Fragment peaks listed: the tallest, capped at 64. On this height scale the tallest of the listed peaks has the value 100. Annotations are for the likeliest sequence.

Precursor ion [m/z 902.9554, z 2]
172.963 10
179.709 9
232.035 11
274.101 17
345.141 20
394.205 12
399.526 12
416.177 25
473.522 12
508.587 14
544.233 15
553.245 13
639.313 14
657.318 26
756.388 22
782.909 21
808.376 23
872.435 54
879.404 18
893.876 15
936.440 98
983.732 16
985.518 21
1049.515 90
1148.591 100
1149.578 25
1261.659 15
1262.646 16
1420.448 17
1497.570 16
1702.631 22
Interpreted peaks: y11 (1148.591), y9 (936.440), y10 (1049.515), y9-CH4SO (872.435), b7 (657.318), b5 (416.177), y7 (808.376), b8 (756.388), y10-CH4SO (985.518), b4 (345.141), y8 (879.404), b3 (274.101), y12 (1261.659), b6 (544.233), b7-H2O (639.313)
Leading candidate: TGDAAQIVIGAGINM[+15.9949]AMR, probability 0.50; else TGDAAQIVIGAGINMAM[+15.9949]R, probability 0.50
The site of the modification is ambiguous.

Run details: Sample source (organism): Homo sapiens. The sample: strain: HCT116; material: cells; treatment: doxorubicin and biotin; dose: doxorubicin 1 µM; biotin 50 µM; time: 24 h; medium: McCoy's 5A with dialyzed FBS; extract: streptavidin enrichment of biotinylated proteins. Digest: trypsin. Mass spectrometer used: Q Exactive. Fragment peaks have been charge-reduced to 1+ wherever their charge could be determined.